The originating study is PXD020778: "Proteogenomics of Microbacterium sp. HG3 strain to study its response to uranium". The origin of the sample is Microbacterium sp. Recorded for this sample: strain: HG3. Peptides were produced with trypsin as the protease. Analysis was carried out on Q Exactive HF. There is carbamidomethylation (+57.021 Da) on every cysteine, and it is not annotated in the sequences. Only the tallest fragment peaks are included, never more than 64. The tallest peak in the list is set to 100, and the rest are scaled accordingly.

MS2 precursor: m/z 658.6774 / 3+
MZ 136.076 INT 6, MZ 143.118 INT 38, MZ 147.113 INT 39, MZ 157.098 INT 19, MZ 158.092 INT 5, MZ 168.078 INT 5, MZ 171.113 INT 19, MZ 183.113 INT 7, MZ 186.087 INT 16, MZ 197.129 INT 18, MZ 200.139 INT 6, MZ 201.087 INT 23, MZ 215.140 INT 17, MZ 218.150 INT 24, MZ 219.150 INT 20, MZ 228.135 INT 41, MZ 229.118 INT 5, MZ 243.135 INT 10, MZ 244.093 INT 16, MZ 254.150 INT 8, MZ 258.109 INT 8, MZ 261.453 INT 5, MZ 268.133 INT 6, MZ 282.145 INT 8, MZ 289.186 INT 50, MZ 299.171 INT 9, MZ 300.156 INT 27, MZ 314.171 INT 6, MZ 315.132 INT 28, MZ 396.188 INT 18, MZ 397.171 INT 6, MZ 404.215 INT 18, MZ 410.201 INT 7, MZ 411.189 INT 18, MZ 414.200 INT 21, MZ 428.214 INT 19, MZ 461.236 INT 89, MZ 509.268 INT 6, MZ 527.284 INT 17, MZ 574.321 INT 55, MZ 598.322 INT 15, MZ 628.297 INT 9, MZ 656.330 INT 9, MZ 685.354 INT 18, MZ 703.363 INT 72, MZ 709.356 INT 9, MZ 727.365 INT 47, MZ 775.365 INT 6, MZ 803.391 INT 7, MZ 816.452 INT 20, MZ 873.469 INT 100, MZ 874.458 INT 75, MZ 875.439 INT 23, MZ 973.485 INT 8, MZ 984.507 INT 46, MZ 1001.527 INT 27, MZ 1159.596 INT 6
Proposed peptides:
1. VGAADLAEFVQGLEIGDAAK - 99%
Modifications: none
Precursor mass error: -0.1 ppm
Measured neutral mass: 1973.010 Da
Ions assigned: 143.118 is internal GL-CO; 147.113 is y(1); 157.098 is b(2); 158.092 is internal QG-CO; 171.113 is internal GL; 186.087 is internal QG; 200.139 is a(3); 201.087 is internal AE; 215.140 is internal LE-CO; 218.150 is y(2); 228.135 is b(3); 229.118 is internal DL; 243.135 is internal LE; 244.093 is internal GDA; 258.109 is internal AAD; 289.186 is y(3); 299.171 is b(4); 300.156 is internal ADL; 314.171 is internal LAE; 315.132 is internal GAAD; 396.188 is b(5)-H2O; 404.215 is y(4); 414.200 is b(5); 428.214 is internal QGLE; 461.236 is y(5); 509.268 is b(6)-H2O; 527.284 is b(6); 574.321 is y(6); 598.322 is b(7); 685.354 is y(7)-H2O; 703.363 is y(7); 709.356 is b(8)-H2O; 727.365 is b(8); 816.452 is y(8); 873.469 is y(9); 984.507 is y(10)-NH3; 1001.527 is y(10)